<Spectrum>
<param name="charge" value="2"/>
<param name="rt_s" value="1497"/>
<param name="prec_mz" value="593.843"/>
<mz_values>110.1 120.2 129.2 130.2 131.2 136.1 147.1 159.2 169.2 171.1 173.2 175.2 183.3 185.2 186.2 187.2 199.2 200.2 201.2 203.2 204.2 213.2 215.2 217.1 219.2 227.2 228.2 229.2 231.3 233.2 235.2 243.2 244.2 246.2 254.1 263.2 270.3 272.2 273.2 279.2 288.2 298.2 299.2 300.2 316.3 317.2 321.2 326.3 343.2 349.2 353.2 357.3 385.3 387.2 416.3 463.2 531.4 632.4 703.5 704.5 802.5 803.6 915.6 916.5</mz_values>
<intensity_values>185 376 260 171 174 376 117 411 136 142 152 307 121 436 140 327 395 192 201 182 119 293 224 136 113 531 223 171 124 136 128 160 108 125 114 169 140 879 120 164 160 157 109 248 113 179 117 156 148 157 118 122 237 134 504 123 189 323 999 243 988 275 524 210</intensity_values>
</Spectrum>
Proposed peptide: SAILVATDVAAR
Conf.: 99%
Modified residues: none | Calculated monoisotopic mass: 1185.6717 Da | Bonds covered: 10 of 11 | From protein: RNA helicase (LOC726768, A0A7M7GRP4) | Observed mass: 1185.671 Da
Peak identities: 131.2 is a2, 159.2 is b2, 175.2 is y1, 246.2 is y2, 254.1 is b3-H2O, 272.2 is b3, 300.2 is y3-NH3, 317.2 is y3, 357.3 is a4, 385.3 is b4, 416.3 is y4, 531.4 is y5, 632.4 is y6, 703.5 is y7, 704.5 is y7 isotope, 802.5 is y8, 803.6 is y8 isotope, 915.6 is y9, 916.5 is y9 isotope

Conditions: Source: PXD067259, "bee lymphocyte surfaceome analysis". This one is from Apis mellifera. Hemolymph hemocytes pelleted, washed with EDTA-DPBS or EDTA-ABC, cell-surface shaving with trypsin 1 h at 37°C, supernatant further digested 16 h, Omix tip cleanup; nano LC (uPAC column) on Orbitrap Exploris 240, 60 min DDA shotgun. Sample conditions: material: hemocytes; extract: cell-surface tryptic shaving peptides. Proteins were digested with trypsin. Instrument: Orbitrap Exploris 240; fragmentation: HCD. MS2 resolution: low (0.5 m/z tolerance).